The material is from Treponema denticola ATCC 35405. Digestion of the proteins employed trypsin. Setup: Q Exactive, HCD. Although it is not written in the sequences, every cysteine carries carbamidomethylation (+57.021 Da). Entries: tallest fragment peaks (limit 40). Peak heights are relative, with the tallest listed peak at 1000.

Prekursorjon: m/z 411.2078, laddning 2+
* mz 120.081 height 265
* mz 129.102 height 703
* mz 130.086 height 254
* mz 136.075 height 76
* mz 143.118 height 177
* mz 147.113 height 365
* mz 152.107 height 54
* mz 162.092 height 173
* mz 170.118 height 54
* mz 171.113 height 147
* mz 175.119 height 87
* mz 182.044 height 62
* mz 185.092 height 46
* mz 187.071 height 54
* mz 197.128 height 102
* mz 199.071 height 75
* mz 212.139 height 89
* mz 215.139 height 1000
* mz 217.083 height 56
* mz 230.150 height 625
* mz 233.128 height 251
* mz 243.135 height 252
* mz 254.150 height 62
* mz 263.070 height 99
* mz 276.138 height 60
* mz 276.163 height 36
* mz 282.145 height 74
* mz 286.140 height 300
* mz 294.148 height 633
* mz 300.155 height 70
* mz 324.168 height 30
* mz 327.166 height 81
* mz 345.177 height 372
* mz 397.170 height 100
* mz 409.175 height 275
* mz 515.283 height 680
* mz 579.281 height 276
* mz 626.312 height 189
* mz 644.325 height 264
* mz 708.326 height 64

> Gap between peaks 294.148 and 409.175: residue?
Spacing 115.027 -> aspartate (D), residue mass 115.027.

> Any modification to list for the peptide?
Yes. On the peptide: oxidation on M6.

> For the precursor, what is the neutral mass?
Neutral mass = 2 × (m/z − 1.00728) = 820.401 Da.

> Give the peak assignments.
| m/z | ion |
|---|---|
| 147.113 | y1 +K |
| 294.148 | y2 +M(ox) |
| 409.175 | y3 +D |
| 579.281 | y5 +GI |
| 708.326 | y6 +E |
| 243.135 | b2 +LE |
| 300.155 | b3 +G |
| 129.102 | y1-H2O |
| 130.086 | y1-NH3 |
| 230.150 | y2-CH4SO |
| 276.138 | y2-H2O |
| 345.177 | y3-CH4SO |
| 515.283 | y5-CH4SO |
| 644.325 | y6-CH4SO |
| 282.145 | b3-H2O |
| 215.139 | a2 |
| 286.140 | internal GID |

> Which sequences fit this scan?
1. LEGIDM(ox)K (99%)